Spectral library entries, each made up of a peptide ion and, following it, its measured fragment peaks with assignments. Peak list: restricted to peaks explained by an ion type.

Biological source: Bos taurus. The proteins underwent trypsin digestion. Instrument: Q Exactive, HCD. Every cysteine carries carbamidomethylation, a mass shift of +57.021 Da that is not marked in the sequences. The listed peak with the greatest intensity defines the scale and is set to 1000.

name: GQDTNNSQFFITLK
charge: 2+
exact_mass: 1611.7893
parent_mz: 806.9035
mz_values: [147.113, 361.245, 983.565, 186.087, 1427.718, 621.398, 1097.585, 260.197, 1211.650, 474.331, 768.469, 798.398]
intensity_values: [1000, 938, 849, 621, 491, 485, 428, 403, 402, 401, 386, 363]
label: ["y1", "y3", "y8", "b2", "y12", "y5", "y9", "y2", "y10", "y4", "y6", "precursor-NH3++"]
Estimated confidence: very high

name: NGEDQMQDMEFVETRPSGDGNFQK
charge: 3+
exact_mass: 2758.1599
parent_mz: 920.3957
mz_values: [978.944, 1042.973, 1108.495, 1034.464, 301.114, 1230.044, 791.386, 172.071, 668.316, 855.908, 593.304, 1164.015, 949.435, 717.849, 416.142, 244.093, 284.087, 603.798, 527.174, 1172.531, 914.729, 399.113, 658.218, 1335.639, 1206.582, 675.244, 147.113, 970.429, 1033.964, 1099.983, 544.199, 275.172, 1221.519, 526.185, 187.072, 398.132, 422.241, 375.133, 144.077, 258.144, 216.097, 1105.525, 914.402, 1163.522, 1434.702]
intensity_values: [1000, 879, 806, 640, 525, 464, 458, 407, 396, 379, 366, 282, 242, 242, 230, 216, 216, 203, 192, 184, 151, 148, 146, 143, 138, 129, 126, 125, 113, 111, 97, 92, 91, 87, 87, 82, 78, 75, 73, 69, 69, 65, 65, 65, 65]
label: ["y17++", "y18++", "y19++", "y18-NH3++", "b3", "y21++", "y14++", "b2", "y12++", "y15++", "y5", "y20-NH3++", "y9", "y13++", "b4", "internal DQ", "b3-NH3", "y11++", "b5-NH3", "y20++", "precursor-NH3+++", "b4-NH3", "b6-NH3", "y12", "y11", "b6", "y1", "y17-NH3++", "y18-H2O++", "y19-NH3++", "b5", "y2", "y21-NH3++", "b5-H2O", "internal GE", "b4-H2O", "y3", "internal DQM", "a2", "y2-NH3", "internal DQ-CO", "y10", "precursor-H2O+++", "y20-H2O++", "y13"]
Estimated confidence: very high

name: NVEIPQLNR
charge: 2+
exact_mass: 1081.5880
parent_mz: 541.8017
mz_values: [627.358, 869.485, 186.124, 214.119, 343.160, 175.119, 740.446, 289.162]
intensity_values: [1000, 609, 574, 393, 387, 364, 191, 162]
label: ["y5", "y7", "a2", "b2", "b3", "y1", "y6", "y2"]
Estimated confidence: very high